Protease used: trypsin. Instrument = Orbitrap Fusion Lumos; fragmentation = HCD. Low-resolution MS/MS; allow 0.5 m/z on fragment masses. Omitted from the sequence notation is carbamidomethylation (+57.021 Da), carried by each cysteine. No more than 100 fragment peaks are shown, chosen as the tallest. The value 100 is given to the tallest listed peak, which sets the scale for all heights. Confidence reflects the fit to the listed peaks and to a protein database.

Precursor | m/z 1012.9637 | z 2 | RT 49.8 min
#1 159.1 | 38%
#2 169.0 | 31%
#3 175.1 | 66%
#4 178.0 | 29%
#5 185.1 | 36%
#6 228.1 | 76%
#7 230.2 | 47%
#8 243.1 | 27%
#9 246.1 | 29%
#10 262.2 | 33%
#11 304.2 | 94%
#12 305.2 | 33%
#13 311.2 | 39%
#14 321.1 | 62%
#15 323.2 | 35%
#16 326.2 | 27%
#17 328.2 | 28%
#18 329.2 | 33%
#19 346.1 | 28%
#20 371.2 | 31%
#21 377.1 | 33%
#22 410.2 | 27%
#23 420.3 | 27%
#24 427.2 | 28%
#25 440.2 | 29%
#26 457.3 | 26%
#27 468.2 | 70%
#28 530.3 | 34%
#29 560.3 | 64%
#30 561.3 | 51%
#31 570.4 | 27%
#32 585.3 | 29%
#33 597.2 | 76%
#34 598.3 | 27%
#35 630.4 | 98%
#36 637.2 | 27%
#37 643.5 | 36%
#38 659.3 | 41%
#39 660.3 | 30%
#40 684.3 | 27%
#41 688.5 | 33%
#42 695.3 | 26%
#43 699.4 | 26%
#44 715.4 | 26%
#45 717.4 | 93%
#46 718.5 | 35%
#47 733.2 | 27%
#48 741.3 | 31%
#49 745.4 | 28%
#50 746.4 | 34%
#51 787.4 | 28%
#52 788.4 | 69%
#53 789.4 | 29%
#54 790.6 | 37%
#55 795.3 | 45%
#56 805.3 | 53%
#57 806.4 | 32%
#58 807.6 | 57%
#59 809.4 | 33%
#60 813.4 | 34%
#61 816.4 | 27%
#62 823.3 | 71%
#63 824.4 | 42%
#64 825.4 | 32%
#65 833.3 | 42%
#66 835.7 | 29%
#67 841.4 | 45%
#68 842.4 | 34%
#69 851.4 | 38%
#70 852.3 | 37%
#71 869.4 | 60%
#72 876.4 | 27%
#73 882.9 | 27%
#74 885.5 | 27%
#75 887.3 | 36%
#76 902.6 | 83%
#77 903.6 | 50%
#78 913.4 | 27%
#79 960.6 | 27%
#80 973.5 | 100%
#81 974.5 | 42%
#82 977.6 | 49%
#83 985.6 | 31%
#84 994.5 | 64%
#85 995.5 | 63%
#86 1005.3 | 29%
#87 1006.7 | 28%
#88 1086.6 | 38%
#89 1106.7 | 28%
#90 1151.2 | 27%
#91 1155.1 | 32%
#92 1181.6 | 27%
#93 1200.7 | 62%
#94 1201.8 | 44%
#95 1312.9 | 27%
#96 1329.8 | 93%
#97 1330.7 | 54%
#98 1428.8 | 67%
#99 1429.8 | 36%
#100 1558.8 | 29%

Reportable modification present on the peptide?
No modifications to list.

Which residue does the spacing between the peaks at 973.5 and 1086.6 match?
Peak-to-peak difference 113.1; matches leucine or isoleucine (L/I), residue mass 113.1.

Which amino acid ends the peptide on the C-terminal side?
Residue: arginine (R).

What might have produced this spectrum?
CCFEVENLANASPATVSR (0.99)

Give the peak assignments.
{"175.1": "y_1", "262.2": "y_2", "321.1": "b_2", "440.2": "a_3", "468.2": "b_3", "597.2": "b_4", "598.3": "b_4 isotope", "630.4": "y_6", "699.4": "y_7-H2O", "717.4": "y_7", "718.5": "y_7 isotope", "788.4": "y_8", "789.4": "y_8 isotope", "885.5": "y_9-NH3", "902.6": "y_9", "903.6": "y_9 isotope", "973.5": "y_10", "974.5": "y_10 isotope", "1086.6": "y_11", "1200.7": "y_12", "1201.8": "y_12 isotope", "1329.8": "y_13", "1330.7": "y_13 isotope", "1428.8": "y_14", "1429.8": "y_14 isotope"}